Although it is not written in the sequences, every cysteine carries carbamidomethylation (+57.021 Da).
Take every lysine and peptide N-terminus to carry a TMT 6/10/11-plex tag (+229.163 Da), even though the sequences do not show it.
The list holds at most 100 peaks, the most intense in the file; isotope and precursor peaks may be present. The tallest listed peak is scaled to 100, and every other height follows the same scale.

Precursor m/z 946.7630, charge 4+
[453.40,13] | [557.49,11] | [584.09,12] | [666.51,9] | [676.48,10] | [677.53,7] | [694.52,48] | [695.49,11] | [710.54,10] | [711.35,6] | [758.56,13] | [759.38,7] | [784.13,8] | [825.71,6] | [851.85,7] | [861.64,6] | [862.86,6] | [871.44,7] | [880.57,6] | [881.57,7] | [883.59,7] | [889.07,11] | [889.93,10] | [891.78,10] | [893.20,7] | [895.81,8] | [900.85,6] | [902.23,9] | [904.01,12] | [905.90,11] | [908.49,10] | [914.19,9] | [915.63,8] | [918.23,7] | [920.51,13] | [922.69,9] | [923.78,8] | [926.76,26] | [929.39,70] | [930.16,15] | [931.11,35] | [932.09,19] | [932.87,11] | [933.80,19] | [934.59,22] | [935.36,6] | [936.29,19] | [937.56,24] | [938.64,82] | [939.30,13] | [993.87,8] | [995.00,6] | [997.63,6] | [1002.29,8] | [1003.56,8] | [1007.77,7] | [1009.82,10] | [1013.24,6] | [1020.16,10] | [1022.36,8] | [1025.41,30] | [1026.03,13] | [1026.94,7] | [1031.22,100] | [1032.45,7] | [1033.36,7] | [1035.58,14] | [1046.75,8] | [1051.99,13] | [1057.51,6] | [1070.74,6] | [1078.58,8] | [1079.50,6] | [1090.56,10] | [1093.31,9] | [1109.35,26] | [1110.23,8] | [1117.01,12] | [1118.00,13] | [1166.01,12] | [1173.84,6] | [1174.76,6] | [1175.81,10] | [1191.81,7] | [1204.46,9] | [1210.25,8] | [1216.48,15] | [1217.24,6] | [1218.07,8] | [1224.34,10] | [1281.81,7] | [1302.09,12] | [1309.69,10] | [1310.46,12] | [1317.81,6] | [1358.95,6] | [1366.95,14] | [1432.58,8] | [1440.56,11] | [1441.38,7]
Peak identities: no assignments
Top candidate: none found
Neutral mass: 3783.023 Da

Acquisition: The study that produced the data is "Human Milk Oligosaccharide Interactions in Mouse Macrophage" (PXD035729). Origin (species): Mus musculus. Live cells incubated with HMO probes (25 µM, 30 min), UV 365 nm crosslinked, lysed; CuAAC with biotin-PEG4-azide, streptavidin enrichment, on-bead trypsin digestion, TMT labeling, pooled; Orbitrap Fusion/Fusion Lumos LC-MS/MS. Protease for the digest: trypsin. Fragmentation = CID. Expect fragment mass errors of up to 0.5 m/z.